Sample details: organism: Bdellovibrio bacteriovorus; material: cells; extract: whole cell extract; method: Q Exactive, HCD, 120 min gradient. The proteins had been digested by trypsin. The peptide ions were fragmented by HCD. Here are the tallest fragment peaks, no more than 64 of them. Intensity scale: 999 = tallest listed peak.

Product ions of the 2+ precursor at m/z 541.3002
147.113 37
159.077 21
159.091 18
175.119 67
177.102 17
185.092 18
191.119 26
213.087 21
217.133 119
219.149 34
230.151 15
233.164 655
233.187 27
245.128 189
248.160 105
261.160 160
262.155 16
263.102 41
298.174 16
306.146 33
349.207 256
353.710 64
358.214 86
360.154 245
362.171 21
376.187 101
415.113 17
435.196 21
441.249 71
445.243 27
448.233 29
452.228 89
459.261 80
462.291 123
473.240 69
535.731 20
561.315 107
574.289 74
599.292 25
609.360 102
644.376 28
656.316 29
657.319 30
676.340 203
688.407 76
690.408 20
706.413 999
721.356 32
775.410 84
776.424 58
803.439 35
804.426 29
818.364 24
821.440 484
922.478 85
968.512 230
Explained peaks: 147.11 (y1), 248.16 (y2), 349.21 (y3), 462.29 (y4), 609.36 (y5), 706.41 (y6), 353.71 (y6 2+), 821.44 (y7), 968.51 (y8), 261.16 (b2), 376.19 (b3), 473.24 (b4), 230.15 (y2-H2O), 688.41 (y6-H2O), 233.16 (a2), 445.24 (a4), 185.09 (DP-CO internal), 213.09 (DP internal), 217.13 (PF-CO internal), 245.13 (PF internal), 263.10 (FD internal), 358.21 (PFL internal), 360.15 (FDP internal), 459.26 (PFLT internal)
Suggested sequence: IFDPFLTTK
Probability correct: 0.99
Also possible: none close
Calculated monoisotopic mass: 1080.5855 Da; Explained intensity: 75%; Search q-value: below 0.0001; Neutral mass: 1080.586 Da; Residues whose order the peaks leave open: none